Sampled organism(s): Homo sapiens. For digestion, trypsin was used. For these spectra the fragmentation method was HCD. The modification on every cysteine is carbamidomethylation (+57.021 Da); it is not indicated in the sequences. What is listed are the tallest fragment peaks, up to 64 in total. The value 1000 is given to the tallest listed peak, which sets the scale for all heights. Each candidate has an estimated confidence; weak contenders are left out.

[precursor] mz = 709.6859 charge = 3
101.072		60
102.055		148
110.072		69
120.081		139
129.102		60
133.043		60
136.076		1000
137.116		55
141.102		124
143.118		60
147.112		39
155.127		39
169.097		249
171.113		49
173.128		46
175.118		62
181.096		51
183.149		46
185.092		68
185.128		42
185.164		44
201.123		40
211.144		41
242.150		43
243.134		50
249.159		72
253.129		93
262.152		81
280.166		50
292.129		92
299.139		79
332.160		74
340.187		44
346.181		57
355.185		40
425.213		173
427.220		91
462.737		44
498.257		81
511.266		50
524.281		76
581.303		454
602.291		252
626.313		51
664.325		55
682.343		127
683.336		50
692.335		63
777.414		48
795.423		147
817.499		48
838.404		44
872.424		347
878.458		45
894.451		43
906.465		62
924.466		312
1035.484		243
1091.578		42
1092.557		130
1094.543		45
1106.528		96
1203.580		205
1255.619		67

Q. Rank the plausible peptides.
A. SPIEPSALEPAYYQGVYSR (prob. 0.99)

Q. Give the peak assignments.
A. {"y1+": 175.118, "y2+": 262.152, "y3+": 425.213, "y5+": 581.303, "y6++": 355.185, "y7+": 872.424, "y8+": 1035.484, "y9+": 1106.528, "y10+": 1203.580, "y10++": 602.291, "b2+": 185.092, "b4+": 427.220, "b7+": 682.343, "b8+": 795.423, "b9+": 924.466, "b11+": 1092.557, "b12+": 1255.619, "y6-NH3+": 692.335, "y6-H2O++": 346.181, "b3-H2O+": 280.166, "b7-H2O+": 664.325, "b8-H2O+": 777.414, "b9-H2O+": 906.465, "int(PA-CO)": 141.102, "int(PA)": 169.097, "int(PI-CO)": 183.149, "int(AL)": 185.128, "int(PI)": 211.144, "int(IE)": 243.134, "int(YQ)": 292.129, "int(PAY)": 332.160, "int(PIE)": 340.187, "int(PSALE)": 498.257, "imm. Q": 101.072, "imm. E": 102.055, "imm. Y": 136.076}

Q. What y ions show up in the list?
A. y1, y2, y3, y5, y6, y7, y8, y9 and y10.

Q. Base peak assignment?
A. The ion observed at m/z 136.076 is imm. Y. It represents the immonium ion of tyrosine.

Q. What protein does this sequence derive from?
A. Hepatocyte nuclear factor 3-alpha (FOXA1, P55317), residues 448 to 466.